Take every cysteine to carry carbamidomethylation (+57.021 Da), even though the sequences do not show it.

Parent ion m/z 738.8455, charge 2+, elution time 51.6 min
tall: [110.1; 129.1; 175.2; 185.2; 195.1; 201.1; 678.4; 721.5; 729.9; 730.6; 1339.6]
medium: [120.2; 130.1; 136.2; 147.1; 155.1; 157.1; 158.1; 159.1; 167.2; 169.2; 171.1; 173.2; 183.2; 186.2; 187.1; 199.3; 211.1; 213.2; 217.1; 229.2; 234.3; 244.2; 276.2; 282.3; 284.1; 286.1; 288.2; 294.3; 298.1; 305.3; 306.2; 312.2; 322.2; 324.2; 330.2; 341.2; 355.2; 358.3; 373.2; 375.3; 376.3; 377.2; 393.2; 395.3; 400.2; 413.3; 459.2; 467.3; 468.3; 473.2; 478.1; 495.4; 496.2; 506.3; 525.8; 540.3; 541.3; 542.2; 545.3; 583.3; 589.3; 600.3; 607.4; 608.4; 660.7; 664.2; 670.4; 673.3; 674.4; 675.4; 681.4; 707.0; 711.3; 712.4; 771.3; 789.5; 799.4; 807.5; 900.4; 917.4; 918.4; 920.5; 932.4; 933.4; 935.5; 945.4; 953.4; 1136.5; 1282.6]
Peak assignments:
- y1+, 175.2
- y2+, 322.2
- y3+, 393.2
- y4+, 506.3
- y5+, 607.4
- y6+, 678.4
- y7+, 807.5
- y8+, 935.5
- y8++, 468.3
- y10+, 1282.6
- y11+, 1339.6
- b2+, 195.1
- b3+, 324.2
- b4+, 542.2
- b6+, 799.4
- b6++, 400.2
- y1-H2O+, 157.1
- y3-H2O+, 375.3
- y3-NH3+, 376.3
- y5-H2O+, 589.3
- y7-H2O+, 789.5
- y8-H2O++, 459.2
- b3-H2O+, 306.2
- b8-H2O+, 953.4
- a2+, 167.2
- a6+, 771.3
- prec-H2O++, 729.9
- imm(F), 120.2
- y5+ 13C, 608.4
Shortlist:
1. HGEW(diox)QEATLAFR | strong
Mods: dioxidation on W4
Molecular formula: C65H93N19O21
Precursor error: -2.0 ppm
Matched intensity: 33%
Cleavages seen: 11 of 11
Precursor neutral mass: 1475.676 Da
Order not fixed by the main ion series: none

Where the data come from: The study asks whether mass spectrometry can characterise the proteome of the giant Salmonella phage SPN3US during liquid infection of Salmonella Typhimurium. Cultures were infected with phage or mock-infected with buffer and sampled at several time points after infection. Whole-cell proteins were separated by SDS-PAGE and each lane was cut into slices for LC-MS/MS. The sample: organism: Salmonella enterica serovar Typhimurium; material: cells; medium: M9CA medium with glucose. Digestion enzyme: trypsin. Spectra from Orbitrap Fusion Lumos. Fragments were measured at unit resolution, so match them within 0.5 m/z.